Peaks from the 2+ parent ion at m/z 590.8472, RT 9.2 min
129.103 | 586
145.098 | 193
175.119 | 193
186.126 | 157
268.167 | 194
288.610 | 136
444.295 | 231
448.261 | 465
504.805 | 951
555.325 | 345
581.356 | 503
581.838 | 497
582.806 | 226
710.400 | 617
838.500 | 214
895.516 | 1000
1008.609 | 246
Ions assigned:
895.516,y8
504.805,y9²⁺
710.400,y6
581.356,y5
581.838,prec-H2O²⁺
448.261,y8²⁺
555.325,y10²⁺
1008.609,y9
444.295,y4
838.500,y7
268.167,b3-H2O
145.098,a2
175.119,y1
186.126,int GK
Call: ATLGKEHLGVR (0.99)
Modifications: none
Elemental formula: C51H89N17O15
Calculated mass: 1179.6724 Da
Precursor error: +6.3 ppm
Share of listed intensity explained: 86%
Backbone bonds with an ion: 8 of 10
Protein match: Type I-E CRISPR-associated protein Cas7/Cse4/CasC (cas7e, A0A4P6HI18)
Precursor neutral mass: 1179.680 Da

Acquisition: The sample: material: cells; genotype: wild type; treatment: electron donor: ethanol; dose: 20 mM; medium: sulfate basal medium with cobalt and vitamin B12; time: mid-exponential phase. The peptides come from proteins digested with trypsin. Setup: Orbitrap Exploris 480, HCD.